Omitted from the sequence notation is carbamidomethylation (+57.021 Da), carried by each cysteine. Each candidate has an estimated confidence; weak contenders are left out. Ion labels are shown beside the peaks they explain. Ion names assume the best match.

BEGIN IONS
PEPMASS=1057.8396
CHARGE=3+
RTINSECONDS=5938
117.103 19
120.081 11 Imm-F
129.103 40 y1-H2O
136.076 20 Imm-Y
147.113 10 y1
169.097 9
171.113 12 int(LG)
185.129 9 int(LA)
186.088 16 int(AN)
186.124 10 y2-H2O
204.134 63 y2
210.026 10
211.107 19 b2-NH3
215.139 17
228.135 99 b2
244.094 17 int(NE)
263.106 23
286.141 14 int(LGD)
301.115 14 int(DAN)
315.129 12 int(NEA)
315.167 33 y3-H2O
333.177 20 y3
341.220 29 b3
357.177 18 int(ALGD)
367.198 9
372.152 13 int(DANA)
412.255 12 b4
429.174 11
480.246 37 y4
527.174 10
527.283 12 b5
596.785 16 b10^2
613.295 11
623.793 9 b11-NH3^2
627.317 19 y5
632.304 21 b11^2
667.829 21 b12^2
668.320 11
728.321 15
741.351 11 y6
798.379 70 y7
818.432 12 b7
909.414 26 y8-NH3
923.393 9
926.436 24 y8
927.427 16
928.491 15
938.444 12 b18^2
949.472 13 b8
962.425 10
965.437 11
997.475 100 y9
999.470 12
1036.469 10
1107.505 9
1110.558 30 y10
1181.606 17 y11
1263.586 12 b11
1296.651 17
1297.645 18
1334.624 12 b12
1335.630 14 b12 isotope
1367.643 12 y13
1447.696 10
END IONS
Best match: VQLADKYMNEAALGDANADAIAQGNFFEGK (secure, 99%)
Modified residues: none | Molecular formula: C138H211N37O47S | Theoretical neutral mass: 3170.4979 Da | Cleavages seen: 22 of 29 | Order taken from the database: V1-Q2, K6-Y7, N9-E10, L13-N17

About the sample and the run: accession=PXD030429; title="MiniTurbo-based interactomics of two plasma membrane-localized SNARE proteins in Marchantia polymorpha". The specimen is from Marchantia polymorpha. Proteolysis was carried out with trypsin. Recorded with HCD fragmentation (instrument: Q Exactive).